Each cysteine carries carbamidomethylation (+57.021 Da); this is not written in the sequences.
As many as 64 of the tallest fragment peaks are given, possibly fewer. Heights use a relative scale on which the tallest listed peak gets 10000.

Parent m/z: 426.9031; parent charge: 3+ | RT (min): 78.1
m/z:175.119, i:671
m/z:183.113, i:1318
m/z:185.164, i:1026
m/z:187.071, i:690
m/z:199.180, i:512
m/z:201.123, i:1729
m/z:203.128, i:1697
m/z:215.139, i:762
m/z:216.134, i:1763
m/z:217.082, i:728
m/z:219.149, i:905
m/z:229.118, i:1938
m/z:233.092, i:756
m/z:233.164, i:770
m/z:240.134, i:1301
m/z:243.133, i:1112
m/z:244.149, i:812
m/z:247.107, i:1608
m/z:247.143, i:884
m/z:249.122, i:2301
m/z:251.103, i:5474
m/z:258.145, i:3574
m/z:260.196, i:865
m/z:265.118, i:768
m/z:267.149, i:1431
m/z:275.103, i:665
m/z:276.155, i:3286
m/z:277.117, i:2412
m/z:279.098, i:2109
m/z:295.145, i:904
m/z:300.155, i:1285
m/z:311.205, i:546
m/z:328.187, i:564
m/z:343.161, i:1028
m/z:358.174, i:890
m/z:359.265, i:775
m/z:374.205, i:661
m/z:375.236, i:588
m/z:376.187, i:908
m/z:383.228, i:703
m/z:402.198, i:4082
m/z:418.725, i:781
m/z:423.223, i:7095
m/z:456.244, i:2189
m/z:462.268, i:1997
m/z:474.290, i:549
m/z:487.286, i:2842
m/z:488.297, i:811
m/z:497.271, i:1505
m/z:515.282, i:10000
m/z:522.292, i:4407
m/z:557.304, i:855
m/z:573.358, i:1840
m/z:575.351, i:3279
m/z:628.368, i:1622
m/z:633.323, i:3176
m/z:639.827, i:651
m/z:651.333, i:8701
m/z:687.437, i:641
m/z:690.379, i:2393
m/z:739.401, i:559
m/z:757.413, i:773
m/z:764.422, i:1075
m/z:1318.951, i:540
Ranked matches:
1. SKGEIIEVFEK | 99%
Theoretical neutral mass: 1277.6867 Da
Error: +0.6 ppm
Share of listed intensity explained: 62%
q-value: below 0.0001
Neutral mass: 1277.687 Da
Residues whose order the peaks leave open: S1-K2, G3-E4, E10-K11
Annotation:
m/z:175.119, i:671, assignment:?
m/z:183.113, i:1318, assignment:?
m/z:185.164, i:1026, assignment:?
m/z:187.071, i:690, assignment:internal GE
m/z:199.180, i:512, assignment:?
m/z:201.123, i:1729, assignment:internal EV-CO
m/z:203.128, i:1697, assignment:?
m/z:215.139, i:762, assignment:internal EI-CO
m/z:216.134, i:1763, assignment:b2
m/z:217.082, i:728, assignment:?
m/z:219.149, i:905, assignment:internal VF-CO
m/z:229.118, i:1938, assignment:internal EV
m/z:233.092, i:756, assignment:?
m/z:233.164, i:770, assignment:?
m/z:240.134, i:1301, assignment:?
m/z:243.133, i:1112, assignment:internal EI
m/z:244.149, i:812, assignment:?
m/z:247.107, i:1608, assignment:?
m/z:247.143, i:884, assignment:internal VF
m/z:249.122, i:2301, assignment:internal FE-CO
m/z:251.103, i:5474, assignment:?
m/z:258.145, i:3574, assignment:b5²⁺
m/z:260.196, i:865, assignment:?
m/z:265.118, i:768, assignment:?
m/z:267.149, i:1431, assignment:?
m/z:275.103, i:665, assignment:?
m/z:276.155, i:3286, assignment:y2
m/z:277.117, i:2412, assignment:internal FE
m/z:279.098, i:2109, assignment:?
m/z:295.145, i:904, assignment:?
m/z:300.155, i:1285, assignment:internal GEI
m/z:311.205, i:546, assignment:?
m/z:328.187, i:564, assignment:?
m/z:343.161, i:1028, assignment:?
m/z:358.174, i:890, assignment:internal EVF-H2O
m/z:359.265, i:775, assignment:?
m/z:374.205, i:661, assignment:a4
m/z:375.236, i:588, assignment:?
m/z:376.187, i:908, assignment:internal EVF
m/z:383.228, i:703, assignment:?
m/z:402.198, i:4082, assignment:b4
m/z:418.725, i:781, assignment:?
m/z:423.223, i:7095, assignment:y3
m/z:456.244, i:2189, assignment:?
m/z:462.268, i:1997, assignment:?
m/z:474.290, i:549, assignment:?
m/z:487.286, i:2842, assignment:a5
m/z:488.297, i:811, assignment:?
m/z:497.271, i:1505, assignment:b5-H2O
m/z:515.282, i:10000, assignment:b5
m/z:522.292, i:4407, assignment:y4
m/z:557.304, i:855, assignment:?
m/z:573.358, i:1840, assignment:?
m/z:575.351, i:3279, assignment:?
m/z:628.368, i:1622, assignment:b6
m/z:633.323, i:3176, assignment:y5-H2O
m/z:639.827, i:651, assignment:?
m/z:651.333, i:8701, assignment:y5
m/z:687.437, i:641, assignment:?
m/z:690.379, i:2393, assignment:?
m/z:739.401, i:559, assignment:b7-H2O
m/z:757.413, i:773, assignment:b7
m/z:764.422, i:1075, assignment:y6
m/z:1318.951, i:540, assignment:?

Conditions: This one is from Aquifex aeolicus. Experimental condition: strain: VF5; material: cells; medium: SME mineral medium with H2/CO2 and thiosulfate; time: late exponential phase; extract: soluble fraction. Proteolytic enzyme: trypsin. Spectra from Q Exactive, fragmentation method HCD.